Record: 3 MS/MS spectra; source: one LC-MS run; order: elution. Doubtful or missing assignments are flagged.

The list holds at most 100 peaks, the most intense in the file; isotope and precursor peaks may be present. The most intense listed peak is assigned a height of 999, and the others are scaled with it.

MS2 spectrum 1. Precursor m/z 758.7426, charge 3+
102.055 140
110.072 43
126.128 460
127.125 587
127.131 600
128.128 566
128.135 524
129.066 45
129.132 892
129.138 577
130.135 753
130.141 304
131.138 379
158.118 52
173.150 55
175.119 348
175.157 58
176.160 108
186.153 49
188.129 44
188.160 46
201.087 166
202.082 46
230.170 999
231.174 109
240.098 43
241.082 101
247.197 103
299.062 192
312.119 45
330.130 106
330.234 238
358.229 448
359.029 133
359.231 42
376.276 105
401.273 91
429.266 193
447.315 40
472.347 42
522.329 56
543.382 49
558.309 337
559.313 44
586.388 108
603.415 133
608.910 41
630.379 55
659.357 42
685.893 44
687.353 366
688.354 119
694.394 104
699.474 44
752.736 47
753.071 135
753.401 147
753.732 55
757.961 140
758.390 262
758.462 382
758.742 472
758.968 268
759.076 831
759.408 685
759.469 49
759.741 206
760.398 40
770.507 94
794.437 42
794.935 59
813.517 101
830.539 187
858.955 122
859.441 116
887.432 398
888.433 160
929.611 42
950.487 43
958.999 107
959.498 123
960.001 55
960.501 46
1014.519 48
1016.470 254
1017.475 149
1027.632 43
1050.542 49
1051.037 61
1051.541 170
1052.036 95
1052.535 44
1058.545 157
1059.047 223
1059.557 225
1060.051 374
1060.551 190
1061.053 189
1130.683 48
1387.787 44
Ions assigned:
  175.119 y1 +R
  794.437 y11²⁺
  858.955 y12²⁺ +E
  958.999 y14²⁺ +AE
  358.229 b1 +[TMT6plex]-Q
  429.266 b2 +A
  558.309 b3 +E
  687.353 b4 +E
  950.487 y14-NH3²⁺
  330.234 a1
  401.273 a2
  659.357 a4
  752.736 precursor-H2O³⁺
  753.071 precursor-NH3³⁺
  758.742 precursor³⁺
  312.119 int. AEE-H2O
  330.130 int. AEE
  102.055 immonium E
  230.170 whole tag
  126.128 tag reporter
  127.125 tag reporter
  127.131 tag reporter
  128.128 tag reporter
  128.135 tag reporter
  129.132 tag reporter
  129.138 tag reporter
  130.135 tag reporter
  130.141 tag reporter
  131.138 tag reporter
  231.174 whole tag 13C
  359.231 b1 13C
  559.313 b3 13C
  688.354 b4 13C
  753.401 precursor-NH3³⁺ 13C
  753.732 precursor-NH3³⁺ 13C2
  759.076 precursor³⁺ 13C
  759.408 precursor³⁺ 13C2
  759.741 precursor³⁺ 13C3
  794.935 y11²⁺ 13C
  959.498 y14²⁺ 13C
  960.001 y14²⁺ 13C2
  960.501 y14²⁺ 13C3
Peptide call: [TMT6plex]-QAEEVN[Deamidated]AEWDK[TMT6plex]LNLR
Posterior probability: 25%
Alternative assignments: something unlisted (75%)

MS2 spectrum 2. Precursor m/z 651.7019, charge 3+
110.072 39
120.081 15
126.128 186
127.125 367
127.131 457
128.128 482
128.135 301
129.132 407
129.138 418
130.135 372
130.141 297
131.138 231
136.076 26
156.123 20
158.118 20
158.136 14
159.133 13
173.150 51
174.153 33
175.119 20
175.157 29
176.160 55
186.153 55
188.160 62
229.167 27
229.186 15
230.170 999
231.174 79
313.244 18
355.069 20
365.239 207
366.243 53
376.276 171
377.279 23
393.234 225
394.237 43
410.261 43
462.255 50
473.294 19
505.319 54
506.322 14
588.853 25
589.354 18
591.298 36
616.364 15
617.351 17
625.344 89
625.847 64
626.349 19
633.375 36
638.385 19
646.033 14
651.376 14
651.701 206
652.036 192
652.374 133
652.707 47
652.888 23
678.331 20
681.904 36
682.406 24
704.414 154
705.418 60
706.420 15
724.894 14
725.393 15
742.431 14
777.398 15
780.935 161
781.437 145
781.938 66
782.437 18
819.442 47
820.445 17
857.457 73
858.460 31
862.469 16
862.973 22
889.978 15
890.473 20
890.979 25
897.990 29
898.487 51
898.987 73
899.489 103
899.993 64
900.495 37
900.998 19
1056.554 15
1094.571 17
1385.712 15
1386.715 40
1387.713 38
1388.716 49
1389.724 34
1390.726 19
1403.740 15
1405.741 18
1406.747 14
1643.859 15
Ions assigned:
  376.276 y1 +K[TMT6plex]
  505.319 y2 +E
  633.375 y3 +Q
  704.414 y4 +A
  819.442 y5 +D
  588.853 y6²⁺ +K[TMT6plex]
  638.385 y7²⁺ +V
  681.904 y8²⁺ +S
  780.935 y10²⁺ +S[Dehydrated]E
  393.234 b1 +[TMT6plex]-Y
  462.255 b2 +S[Dehydrated]
  591.298 b3 +E
  678.331 b4 +S
  777.398 b5 +V
  625.344 b7²⁺ +K[TMT6plex]D
  724.894 b9²⁺ +AQ
  365.239 a1
  646.033 precursor-NH3³⁺
  651.701 precursor³⁺
  136.076 immonium Y
  230.170 whole tag
  126.128 tag reporter
  127.125 tag reporter
  127.131 tag reporter
  128.128 tag reporter
  128.135 tag reporter
  129.132 tag reporter
  129.138 tag reporter
  130.135 tag reporter
  130.141 tag reporter
  131.138 tag reporter
  231.174 whole tag 13C
  366.243 a1 13C
  377.279 y1 13C
  394.237 b1 13C
  506.322 y2 13C
  589.354 y6²⁺ 13C
  625.847 b7²⁺ 13C
  626.349 b7²⁺ 13C2
  652.036 precursor³⁺ 13C
  652.374 precursor³⁺ 13C2
  652.707 precursor³⁺ 13C3
  682.406 y8²⁺ 13C
  705.418 y4 13C
  706.420 y4 13C2
  725.393 b9²⁺ 13C
  781.437 y10²⁺ 13C
  781.938 y10²⁺ 13C2
  782.437 y10²⁺ 13C3
  820.445 y5 13C
Peptide call: [TMT6plex]-YS[Dehydrated]ESVK[TMT6plex]DAQEK[TMT6plex]
Posterior probability: 80%
Alternative assignments: [TMT6plex]-YSE[Dehydrated]SVK[TMT6plex]DAQEK[TMT6plex] (10%)

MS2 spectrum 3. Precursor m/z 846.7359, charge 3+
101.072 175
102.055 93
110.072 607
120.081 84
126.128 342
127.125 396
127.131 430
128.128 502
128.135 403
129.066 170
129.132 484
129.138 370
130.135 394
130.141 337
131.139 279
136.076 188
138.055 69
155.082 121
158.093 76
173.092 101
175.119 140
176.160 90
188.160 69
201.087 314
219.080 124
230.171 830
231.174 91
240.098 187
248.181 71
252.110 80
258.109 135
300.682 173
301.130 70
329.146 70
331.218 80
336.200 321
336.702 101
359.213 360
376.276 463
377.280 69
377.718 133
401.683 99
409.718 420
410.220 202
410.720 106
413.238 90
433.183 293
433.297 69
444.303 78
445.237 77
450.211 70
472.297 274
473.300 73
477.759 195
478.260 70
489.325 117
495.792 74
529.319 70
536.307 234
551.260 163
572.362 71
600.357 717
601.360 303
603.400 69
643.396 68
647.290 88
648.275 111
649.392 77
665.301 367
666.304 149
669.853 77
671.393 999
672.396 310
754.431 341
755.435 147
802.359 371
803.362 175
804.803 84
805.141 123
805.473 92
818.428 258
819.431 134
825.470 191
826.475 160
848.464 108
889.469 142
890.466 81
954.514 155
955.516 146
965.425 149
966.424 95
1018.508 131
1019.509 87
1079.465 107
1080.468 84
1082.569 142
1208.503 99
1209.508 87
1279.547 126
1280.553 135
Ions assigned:
  175.119 y1 +R
  450.211 y3 +W[Dioxidation]G
  551.260 y4 +T
  665.301 y5 +N
  802.359 y6 +H
  401.683 y6²⁺
  965.425 y7 +Y
  1079.465 y8 +N
  1208.503 y9 +E
  1279.547 y10 +A
  359.213 b1 +[TMT6plex]-E
  472.297 b2 +L
  600.357 b3 +Q
  671.393 b4 +A
  818.428 b5 +M[Oxidation]
  889.469 b6 +A
  1018.508 b7 +E
  158.093 y1-NH3
  433.183 y3-NH3
  647.290 y5-H2O
  648.275 y5-NH3
  754.431 b5-CH4SO
  825.470 b6-CH4SO
  954.514 b7-CH4SO
  1082.569 b8-CH4SO
  331.218 a1
  444.303 a2
  572.362 a3
  643.396 a4
  173.092 int. AE-CO
  201.087 int. AE
  219.080 int. AM[Oxidation]
  240.098 int. EQ-H2O
  252.110 int. HN
  258.109 int. EQ
  301.130 int. YH
  329.146 int. AEQ
  101.072 immonium Q
  102.055 immonium E
  110.072 immonium H
  136.076 immonium Y
  230.171 whole tag
  126.128 tag reporter
  127.125 tag reporter
  127.131 tag reporter
  128.128 tag reporter
  128.135 tag reporter
  129.132 tag reporter
  129.138 tag reporter
  130.135 tag reporter
  130.141 tag reporter
  131.139 tag reporter
  231.174 whole tag 13C
  473.300 b2 13C
  601.360 b3 13C
  666.304 y5 13C
  672.396 b4 13C
  755.435 b5-CH4SO 13C
  803.362 y6 13C
  819.431 b5 13C
  826.475 b6-CH4SO 13C
  890.466 b6 13C
  955.516 b7-CH4SO 13C
  966.424 y7 13C
  1019.509 b7 13C
  1080.468 y8 13C
  1209.508 y9 13C
  1280.553 y10 13C
Peptide call: [TMT6plex]-ELQAM[Oxidation]AEQLAENYHNTW[Dioxidation]GR
Posterior probability: 90%

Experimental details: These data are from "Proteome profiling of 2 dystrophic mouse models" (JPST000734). This sample is of Mus musculus origin. Digestion enzyme: trypsin. Fragmentation by HCD; spectra measured on Q Exactive.